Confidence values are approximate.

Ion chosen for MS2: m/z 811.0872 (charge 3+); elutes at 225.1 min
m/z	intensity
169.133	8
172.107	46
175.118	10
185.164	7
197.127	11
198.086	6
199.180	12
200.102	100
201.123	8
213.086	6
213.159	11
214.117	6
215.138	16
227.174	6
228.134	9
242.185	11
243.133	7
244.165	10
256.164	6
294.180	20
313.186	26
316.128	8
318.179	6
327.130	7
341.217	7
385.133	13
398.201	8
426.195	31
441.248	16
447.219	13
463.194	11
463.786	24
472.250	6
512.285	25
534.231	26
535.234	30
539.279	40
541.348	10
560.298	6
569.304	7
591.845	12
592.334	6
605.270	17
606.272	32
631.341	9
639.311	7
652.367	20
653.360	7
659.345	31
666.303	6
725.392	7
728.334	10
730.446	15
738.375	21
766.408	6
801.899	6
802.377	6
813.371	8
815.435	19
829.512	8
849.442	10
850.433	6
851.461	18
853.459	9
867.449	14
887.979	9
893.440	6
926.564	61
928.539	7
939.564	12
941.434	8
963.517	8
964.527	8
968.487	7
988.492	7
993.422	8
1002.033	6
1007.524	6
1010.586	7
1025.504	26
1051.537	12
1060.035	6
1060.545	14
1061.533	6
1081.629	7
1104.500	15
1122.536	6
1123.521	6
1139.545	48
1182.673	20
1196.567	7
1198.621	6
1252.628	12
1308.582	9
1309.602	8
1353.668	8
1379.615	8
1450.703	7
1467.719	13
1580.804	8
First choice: (cam)-AALPDGGVIINTLNGDQNVAFFK
Conf.: moderate, 70%
Lower-ranked matches: something unlisted (very low, 30%)
Neutral mass: 2430.240 Da
Assigned peaks: b2 (200.102), y10 (1139.545), a2 (172.107), int. PDGGVI (539.279), int. PDGGV (426.195), b3 (313.186), y9 (1025.504), y4 (512.285), b8 (738.375), y2 (294.180), b9 (851.461), y3 (441.248), y20^2 M+1 (1060.545), y13 (1467.719), y20-NH3^2 (1051.537), y11 (1252.628), y7 (853.459), y16-H2O^2 (887.979), y12 (1353.668), y14 (1580.804), int. IIN (341.217), y6 (725.392), b7 (639.311), y8 (968.487), int. PDGG (327.130), y13-NH3 (1450.703), y20^2 (1060.035), int. GGV (214.117), int. VAF (318.179)

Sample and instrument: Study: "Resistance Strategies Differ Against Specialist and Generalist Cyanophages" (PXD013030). Conditions of this sample: organism: Synechococcus; treatment: cyanophage infection. The proteins had been digested by trypsin. The measurements used Q Exactive as the mass spectrometer and HCD for fragmentation.